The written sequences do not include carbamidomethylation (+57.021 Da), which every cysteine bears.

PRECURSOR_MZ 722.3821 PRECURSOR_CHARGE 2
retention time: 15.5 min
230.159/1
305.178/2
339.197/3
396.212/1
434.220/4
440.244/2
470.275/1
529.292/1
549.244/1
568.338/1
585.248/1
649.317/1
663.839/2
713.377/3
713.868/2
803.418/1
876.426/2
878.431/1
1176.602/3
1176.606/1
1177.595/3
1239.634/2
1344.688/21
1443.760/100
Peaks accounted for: 305.18 y3 | 339.20 b4 | 434.22 y4 | 440.24 b5 | 549.24 y5 | 568.34 b6 | 649.32 b13 2+ | 663.84 y13-H2O 2+ | 713.38 parent-H2O 2+ | 713.87 parent-NH3 2+ | 876.43 y8 | 1176.61 y11 | 1344.69 y13
Best hit: VPAATKIDVDETGK
Confidence: near certain
Other possibilities: none
Modifications: none; Calculated monoisotopic mass: 1442.7617 Da; Bond coverage: 9 of 13; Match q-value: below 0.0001

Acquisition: The protease used was trypsin.